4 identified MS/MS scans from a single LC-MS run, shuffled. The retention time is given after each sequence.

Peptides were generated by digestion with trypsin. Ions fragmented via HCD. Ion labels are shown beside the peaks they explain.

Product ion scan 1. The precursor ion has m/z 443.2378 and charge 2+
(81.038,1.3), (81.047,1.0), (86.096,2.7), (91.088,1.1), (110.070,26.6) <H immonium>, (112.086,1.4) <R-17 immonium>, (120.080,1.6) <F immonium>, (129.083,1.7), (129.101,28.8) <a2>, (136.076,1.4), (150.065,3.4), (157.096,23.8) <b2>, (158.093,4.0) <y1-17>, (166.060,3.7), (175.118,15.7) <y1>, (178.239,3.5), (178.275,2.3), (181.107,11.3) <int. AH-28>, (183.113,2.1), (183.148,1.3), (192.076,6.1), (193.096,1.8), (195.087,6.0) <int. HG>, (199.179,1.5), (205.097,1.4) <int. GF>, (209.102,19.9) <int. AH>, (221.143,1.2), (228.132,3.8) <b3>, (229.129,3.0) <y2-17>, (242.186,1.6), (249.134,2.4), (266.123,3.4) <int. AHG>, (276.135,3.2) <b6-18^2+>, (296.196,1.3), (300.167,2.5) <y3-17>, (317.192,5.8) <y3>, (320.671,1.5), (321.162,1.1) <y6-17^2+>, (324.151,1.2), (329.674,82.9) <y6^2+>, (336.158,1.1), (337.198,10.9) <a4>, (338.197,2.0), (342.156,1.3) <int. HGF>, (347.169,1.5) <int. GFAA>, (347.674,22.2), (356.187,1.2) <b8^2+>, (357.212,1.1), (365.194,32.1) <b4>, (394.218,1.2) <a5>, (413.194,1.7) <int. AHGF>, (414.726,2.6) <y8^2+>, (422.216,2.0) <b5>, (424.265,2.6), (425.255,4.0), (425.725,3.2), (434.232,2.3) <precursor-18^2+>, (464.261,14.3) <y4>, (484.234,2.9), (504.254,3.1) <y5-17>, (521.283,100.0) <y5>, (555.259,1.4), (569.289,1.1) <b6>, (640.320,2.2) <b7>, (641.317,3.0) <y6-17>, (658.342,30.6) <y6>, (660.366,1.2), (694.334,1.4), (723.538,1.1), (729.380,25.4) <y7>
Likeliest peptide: GVAHGFAAR (almost certain)
Elution time: 91.6 minutes

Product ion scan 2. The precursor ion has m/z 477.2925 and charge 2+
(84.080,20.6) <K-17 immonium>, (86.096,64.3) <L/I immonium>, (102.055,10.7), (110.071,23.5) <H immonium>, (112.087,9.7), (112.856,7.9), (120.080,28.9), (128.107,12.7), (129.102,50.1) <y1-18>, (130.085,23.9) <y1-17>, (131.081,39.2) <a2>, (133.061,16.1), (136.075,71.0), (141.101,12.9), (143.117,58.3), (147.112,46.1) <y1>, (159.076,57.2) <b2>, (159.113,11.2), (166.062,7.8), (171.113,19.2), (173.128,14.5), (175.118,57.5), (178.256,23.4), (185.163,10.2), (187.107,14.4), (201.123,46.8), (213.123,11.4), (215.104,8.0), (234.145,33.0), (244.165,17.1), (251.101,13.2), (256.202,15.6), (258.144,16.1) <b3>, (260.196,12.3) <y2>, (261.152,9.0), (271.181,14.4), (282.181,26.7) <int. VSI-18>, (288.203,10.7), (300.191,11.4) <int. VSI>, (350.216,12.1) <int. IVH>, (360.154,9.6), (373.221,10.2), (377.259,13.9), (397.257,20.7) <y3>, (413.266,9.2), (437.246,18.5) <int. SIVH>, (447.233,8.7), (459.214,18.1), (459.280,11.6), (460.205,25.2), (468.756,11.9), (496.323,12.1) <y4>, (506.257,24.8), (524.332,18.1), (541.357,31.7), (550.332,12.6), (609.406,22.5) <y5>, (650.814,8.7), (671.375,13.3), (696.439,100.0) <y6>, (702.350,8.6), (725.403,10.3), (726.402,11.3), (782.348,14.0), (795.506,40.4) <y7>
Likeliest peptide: SAVSIVHLK (almost certain)
Elution time: 68.9 minutes

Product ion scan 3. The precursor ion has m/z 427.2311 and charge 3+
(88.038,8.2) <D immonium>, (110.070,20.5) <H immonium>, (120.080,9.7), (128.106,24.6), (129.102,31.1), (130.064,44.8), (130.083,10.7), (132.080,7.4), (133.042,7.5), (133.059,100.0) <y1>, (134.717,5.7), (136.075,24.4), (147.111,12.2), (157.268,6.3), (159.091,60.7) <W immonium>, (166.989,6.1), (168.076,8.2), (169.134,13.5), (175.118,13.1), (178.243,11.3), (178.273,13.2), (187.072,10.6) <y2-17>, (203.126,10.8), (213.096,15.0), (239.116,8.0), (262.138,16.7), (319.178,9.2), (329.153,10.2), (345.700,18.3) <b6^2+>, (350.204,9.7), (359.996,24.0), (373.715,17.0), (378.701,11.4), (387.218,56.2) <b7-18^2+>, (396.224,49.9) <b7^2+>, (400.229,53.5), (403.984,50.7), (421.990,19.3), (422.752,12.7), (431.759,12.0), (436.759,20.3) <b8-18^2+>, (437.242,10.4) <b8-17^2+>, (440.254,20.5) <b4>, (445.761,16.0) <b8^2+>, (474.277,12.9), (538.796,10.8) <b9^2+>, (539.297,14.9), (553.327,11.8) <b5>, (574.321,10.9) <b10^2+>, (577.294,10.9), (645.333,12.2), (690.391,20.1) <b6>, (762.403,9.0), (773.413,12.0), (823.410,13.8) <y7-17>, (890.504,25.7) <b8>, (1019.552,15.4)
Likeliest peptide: KPVDLHTVWAN (almost certain)
Elution time: 76.1 minutes

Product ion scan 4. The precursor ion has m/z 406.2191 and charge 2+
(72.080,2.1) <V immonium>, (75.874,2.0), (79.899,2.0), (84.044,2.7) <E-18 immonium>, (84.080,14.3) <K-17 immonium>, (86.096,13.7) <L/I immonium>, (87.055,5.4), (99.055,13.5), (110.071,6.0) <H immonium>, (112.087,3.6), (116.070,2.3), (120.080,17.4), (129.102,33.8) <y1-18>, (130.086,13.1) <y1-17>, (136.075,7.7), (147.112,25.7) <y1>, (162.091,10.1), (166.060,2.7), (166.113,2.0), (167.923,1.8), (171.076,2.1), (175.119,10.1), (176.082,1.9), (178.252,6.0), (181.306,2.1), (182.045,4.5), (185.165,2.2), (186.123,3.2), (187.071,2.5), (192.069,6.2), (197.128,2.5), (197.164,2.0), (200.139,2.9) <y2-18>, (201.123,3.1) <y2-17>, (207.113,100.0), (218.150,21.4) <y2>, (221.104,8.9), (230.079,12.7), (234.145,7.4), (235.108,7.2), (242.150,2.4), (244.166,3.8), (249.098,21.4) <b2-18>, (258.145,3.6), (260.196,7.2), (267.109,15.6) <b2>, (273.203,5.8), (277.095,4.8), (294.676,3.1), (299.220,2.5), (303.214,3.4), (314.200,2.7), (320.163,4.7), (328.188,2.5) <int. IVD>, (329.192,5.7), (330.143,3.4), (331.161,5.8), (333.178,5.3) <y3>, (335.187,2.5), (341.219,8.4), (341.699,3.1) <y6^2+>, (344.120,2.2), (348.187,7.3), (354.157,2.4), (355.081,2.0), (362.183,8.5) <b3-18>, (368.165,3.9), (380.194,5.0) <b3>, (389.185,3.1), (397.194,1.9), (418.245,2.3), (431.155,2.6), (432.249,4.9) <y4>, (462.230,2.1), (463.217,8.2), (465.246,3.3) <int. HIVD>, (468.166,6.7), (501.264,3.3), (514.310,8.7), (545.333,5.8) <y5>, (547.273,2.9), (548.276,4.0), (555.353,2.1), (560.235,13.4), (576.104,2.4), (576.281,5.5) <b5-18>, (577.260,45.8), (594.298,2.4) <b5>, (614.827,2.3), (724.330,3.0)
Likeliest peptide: EHIVDAK (almost certain)
Elution time: 36.3 minutes